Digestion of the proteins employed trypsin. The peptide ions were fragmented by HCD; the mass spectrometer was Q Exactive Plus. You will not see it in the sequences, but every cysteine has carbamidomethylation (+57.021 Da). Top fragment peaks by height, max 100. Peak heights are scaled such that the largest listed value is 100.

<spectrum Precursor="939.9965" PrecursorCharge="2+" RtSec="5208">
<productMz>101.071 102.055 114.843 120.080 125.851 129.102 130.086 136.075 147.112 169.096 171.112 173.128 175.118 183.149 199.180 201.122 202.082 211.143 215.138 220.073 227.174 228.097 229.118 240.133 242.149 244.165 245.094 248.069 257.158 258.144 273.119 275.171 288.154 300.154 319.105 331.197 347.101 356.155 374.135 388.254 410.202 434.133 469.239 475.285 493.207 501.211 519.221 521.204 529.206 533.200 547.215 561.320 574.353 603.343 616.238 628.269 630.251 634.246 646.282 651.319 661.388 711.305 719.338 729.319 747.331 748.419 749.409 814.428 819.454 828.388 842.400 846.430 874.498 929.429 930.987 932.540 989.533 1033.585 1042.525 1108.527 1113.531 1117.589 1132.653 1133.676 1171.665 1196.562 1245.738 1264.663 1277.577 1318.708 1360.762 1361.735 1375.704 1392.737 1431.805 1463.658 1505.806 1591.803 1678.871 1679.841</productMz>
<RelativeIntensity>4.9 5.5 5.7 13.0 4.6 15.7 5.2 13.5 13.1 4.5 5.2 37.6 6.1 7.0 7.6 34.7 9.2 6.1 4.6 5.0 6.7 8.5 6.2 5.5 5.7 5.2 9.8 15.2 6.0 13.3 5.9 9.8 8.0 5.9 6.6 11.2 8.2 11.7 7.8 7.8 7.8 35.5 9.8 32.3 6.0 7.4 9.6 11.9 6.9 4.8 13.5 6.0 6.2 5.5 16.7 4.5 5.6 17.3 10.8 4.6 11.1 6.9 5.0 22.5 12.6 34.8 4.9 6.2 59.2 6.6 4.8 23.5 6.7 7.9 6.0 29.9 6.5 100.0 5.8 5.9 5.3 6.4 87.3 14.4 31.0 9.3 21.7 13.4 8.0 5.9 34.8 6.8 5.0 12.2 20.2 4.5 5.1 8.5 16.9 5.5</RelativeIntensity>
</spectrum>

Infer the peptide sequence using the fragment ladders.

The precursor appears at m/z 939.9965 with charge 2+; its neutral mass is 1877.978 Da.

y ions in order from the C-terminus, measured from water plus a proton (19.018):
y1 147.112: +128.094 = K
y2 275.171: +128.059 = Q
y3 388.254: +113.083 = L/I
y4 475.285: +87.031 = S
y5 574.353: +99.068 = V
y6 661.388: +87.035 = S
y7 748.419: +87.031 = S
y8 819.454: +71.035 = A
y9 932.540: +113.086 = L/I
y10 1033.585: +101.045 = T
y11 1132.653: +99.068 = V
y12 1245.738: +113.085 = L/I
y13 1360.762: +115.024 = D
y14 1431.805: +71.043 = A
y16 1678.871: +247.066 = maybe C(+57.02) + S; order not shown
Remainder from the last y ion to MH+: 200.11 = maybe L/I + S, or T + V; order not shown

b ions in order from the N-terminus, measured from a proton (1.007):
b2 201.122: +200.115 = maybe L/I + S, or T + V; order not shown
b3 288.154: +87.032 = S
b5 519.221: +231.067 = maybe A + C(+57.02); order not shown
b6 634.246: +115.025 = D
b7 747.331: +113.085 = L/I

From b 288.154, y 1431.805 and the neutral mass: 160.03 = C(+57.02)

That gives <gap 200.115>SCADLVTLASSVSLQK; these steps do not settle the rest. Mass does not tell L from I, so L stands for either.

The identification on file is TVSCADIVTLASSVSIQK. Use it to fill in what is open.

- TV: calculated 200.116, observed 200.115
Total: 1877.977 Da calculated, 1877.978 Da from the precursor.

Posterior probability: 0.99
Assignments: y10 at 1033.59; y11 at 1132.65; y8 at 819.45; a2 at 173.13; internal SCAD at 434.13; y13 at 1360.76; y7 at 748.42; b2 at 201.12; y4 at 475.29; y9 at 932.54; b7-H2O at 729.32; y12 at 1245.74; y14 at 1431.81; b6 at 634.25; y16 at 1678.87; b6-H2O at 616.24; y1-H2O at 129.10; internal SC at 248.07; y2-NH3 at 258.14; y1 at 147.11; b7 at 747.33; y6 at 661.39; y2 at 275.17; b5 at 519.22; internal CAD at 347.10; b3 at 288.15; b9-H2O at 929.43; y3 at 388.25; b5-H2O at 501.21; internal SCA at 319.11; b8-H2O at 828.39; y5 at 574.35; internal DI at 229.12; p-H2O^2 at 930.99; y2-H2O at 257.16; internal ADI at 300.15; b10-H2O at 1042.53; internal IQ at 242.15; y1-NH3 at 130.09; a7 at 719.34; internal SC-CO at 220.07; immonium Q at 101.07; internal TL at 215.14